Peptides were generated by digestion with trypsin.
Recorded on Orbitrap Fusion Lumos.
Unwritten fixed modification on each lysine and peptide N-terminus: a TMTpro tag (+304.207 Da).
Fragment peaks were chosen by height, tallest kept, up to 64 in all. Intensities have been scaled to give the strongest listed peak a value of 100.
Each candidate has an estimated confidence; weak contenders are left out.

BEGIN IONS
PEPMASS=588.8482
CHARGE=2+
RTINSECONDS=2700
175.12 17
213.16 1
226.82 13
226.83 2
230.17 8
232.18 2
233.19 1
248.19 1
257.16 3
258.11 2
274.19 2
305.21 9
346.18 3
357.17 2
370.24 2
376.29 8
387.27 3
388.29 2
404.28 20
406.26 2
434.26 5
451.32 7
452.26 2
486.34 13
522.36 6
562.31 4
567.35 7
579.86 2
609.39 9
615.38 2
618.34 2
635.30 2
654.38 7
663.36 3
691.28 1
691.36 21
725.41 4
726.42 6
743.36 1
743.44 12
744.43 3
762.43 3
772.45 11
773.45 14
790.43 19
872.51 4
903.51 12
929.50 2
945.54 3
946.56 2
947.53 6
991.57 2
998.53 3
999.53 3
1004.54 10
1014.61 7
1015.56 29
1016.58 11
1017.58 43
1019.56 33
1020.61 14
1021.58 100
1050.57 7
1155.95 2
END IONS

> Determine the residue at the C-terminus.
Arginine (R)

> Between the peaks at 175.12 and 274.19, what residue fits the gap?
The observed gap, 99.07, agrees with the residue mass of valine (V), 99.07.

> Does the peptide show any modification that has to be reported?
Modifications to report: none.

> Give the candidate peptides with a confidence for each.
EQEVLVR (99%)

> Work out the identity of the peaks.
691.36 -> b3, 790.43 -> b4, 175.12 -> y1, 486.34 -> y4, 903.51 -> b5, 743.44 -> y6, 305.21 -> cleaved tag, 726.42 -> y6-NH3, 434.26 -> b1, 562.31 -> b2, 257.16 -> y2-NH3, 387.27 -> y3, 762.43 -> a4, 663.36 -> a3, 370.24 -> y3-NH3, 357.17 -> QEV internal, 274.19 -> y2, 615.38 -> y5, 406.26 -> a1

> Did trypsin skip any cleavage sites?
Zero.

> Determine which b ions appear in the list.
b1, b2, b3, b4 and b5.

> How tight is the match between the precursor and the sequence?
Using the theoretical m/z of 588.8490, one obtains an error of -1.4 ppm.

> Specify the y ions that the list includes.
y1, y2, y3, y4, y5 and y6.